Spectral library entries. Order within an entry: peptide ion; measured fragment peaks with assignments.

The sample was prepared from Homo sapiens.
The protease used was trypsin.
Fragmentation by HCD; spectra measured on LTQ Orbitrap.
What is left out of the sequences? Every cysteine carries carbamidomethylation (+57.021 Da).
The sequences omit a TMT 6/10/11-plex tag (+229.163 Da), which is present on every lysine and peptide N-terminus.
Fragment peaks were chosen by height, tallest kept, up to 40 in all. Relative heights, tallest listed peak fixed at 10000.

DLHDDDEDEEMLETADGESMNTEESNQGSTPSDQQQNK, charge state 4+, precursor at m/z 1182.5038
721.789: 10000 b10 2+,
1173.603: 6104 y8,
787.310: 3928 b11 2+,
592.746: 3474 b8 2+,
657.268: 3181 b9 2+,
618.375: 2810 y3,
490.317: 2625 y2,
587.305: 2455 y8 2+,
376.275: 2275 y1,
746.433: 1831 y4,
936.483: 1697,
843.853: 1439 b12 2+,
173.510: 1340,
230.170: 1323 whole tag,
470.712: 1294 b6 2+,
712.782: 1243 b10-H2O 2+,
204.086: 1166,
399.150: 1162,
138.055: 1099,
707.788: 1037,
1184.489: 983 b8,
874.493: 976 y5,
908.374: 913 b13 2+,
989.516: 886 y6,
601.386: 825,
595.338: 811 b3,
345.197: 786 b1,
940.418: 780 b6,
578.792: 759 y8-NH3 2+,
1122.583: 748,
1156.577: 721 y8-NH3,
778.304: 710 b11-H2O 2+,
274.092: 710,
857.469: 698 y5-NH3,
710.366: 682 b4,
463.306: 668,
1442.570: 641 b10,
535.234: 624 b7 2+,
168.065: 619,
1418.695: 606 y11
Match confidence: very high

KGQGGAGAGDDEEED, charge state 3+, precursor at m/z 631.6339
686.864: 10000 b11 2+,
751.385: 4883 b12 2+,
629.350: 4358 b10 2+,
245.077: 3757 y2-H2O,
543.326: 2849 b8 2+,
507.808: 2546 b7 2+,
815.906: 2037 b13 2+,
102.055: 1710 E immonium,
737.388: 1527,
571.836: 1407 b9 2+,
134.045: 1398 y1,
241.082: 1360 internal EE-H2O,
479.297: 1306 b6 2+,
529.329: 884,
801.909: 859,
259.092: 771 internal EE,
686.363: 660,
465.300: 638,
443.779: 626 b5 2+,
227.066: 561,
583.306: 546,
230.170: 481 whole tag,
677.859: 458 b11-H2O 2+,
628.852: 402,
263.087: 374 y2,
742.380: 371 b12-H2O 2+,
750.886: 318,
650.872: 314,
356.109: 290,
386.757: 288 b3 2+,
374.118: 283 y3-H2O,
637.863: 276,
213.087: 249,
1218.604: 246,
580.351: 243,
288.082: 234 internal GDD,
231.097: 227 internal EE-CO,
587.428: 223 b1,
1215.594: 219,
152.056: 205
Match confidence: very high